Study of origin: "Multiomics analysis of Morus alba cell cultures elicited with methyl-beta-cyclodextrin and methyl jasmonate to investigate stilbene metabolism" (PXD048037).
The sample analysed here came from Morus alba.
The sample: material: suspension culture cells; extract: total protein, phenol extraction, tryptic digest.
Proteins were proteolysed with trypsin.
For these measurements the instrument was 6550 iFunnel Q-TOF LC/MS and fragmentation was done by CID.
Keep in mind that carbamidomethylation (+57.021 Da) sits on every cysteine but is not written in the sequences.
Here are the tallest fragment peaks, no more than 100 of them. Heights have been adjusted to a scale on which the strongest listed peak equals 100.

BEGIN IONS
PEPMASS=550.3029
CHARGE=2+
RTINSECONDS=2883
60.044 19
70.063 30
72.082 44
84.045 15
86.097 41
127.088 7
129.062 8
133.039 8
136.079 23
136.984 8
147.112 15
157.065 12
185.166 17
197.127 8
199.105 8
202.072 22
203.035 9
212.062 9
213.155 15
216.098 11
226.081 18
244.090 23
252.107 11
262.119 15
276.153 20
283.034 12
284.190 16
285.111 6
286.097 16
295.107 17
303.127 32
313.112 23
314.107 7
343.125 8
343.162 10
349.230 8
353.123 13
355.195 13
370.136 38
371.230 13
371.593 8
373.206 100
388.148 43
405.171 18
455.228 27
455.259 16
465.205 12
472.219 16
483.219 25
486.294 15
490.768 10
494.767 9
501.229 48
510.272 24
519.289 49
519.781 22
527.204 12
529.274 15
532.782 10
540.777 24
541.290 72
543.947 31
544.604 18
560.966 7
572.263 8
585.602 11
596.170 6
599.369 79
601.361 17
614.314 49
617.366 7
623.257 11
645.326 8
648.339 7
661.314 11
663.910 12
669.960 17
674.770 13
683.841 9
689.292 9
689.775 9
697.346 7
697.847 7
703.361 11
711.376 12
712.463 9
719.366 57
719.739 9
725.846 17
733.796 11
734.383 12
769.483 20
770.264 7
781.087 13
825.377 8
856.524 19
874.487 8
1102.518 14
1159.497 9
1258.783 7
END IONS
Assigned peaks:
| m/z | ion |
|---|---|
| 147.112 | y1 |
| 276.153 | y2 |
| 373.206 | y3 |
| 486.294 | y4 |
| 599.369 | y5 |
| 712.463 | y6 |
| 769.483 | y7 |
| 856.524 | y8 |
| 244.090 | b2 |
| 388.148 | b4 |
| 501.229 | b5 |
| 614.314 | b6 |
| 355.195 | y3-H2O |
| 226.081 | b2-H2O |
| 313.112 | b3-H2O |
| 370.136 | b4-H2O |
| 483.219 | b5-H2O |
| 216.098 | a2 |
| 303.127 | a3 |
| 541.290 | prec-H2O^2 |
| 371.230 | internal SGII |
| 60.044 | Imm-S |
| 70.063 | Imm-P |
| 84.045 | Imm-E-H2O |
| 86.097 | Imm-L/I |
Suggested sequence: [Formyl]-TNSGIILPEK
Estimated confidence: 0.90
Chemical formula: C48H82N12O17; Calculated mass: 1098.5921 Da; Intensity explained: 44%; Backbone bonds with an ion: 8 of 9; From protein: Protein groES (L484_013551, W9R2W1); Residues: 23-32; Order taken from the database: T1-N2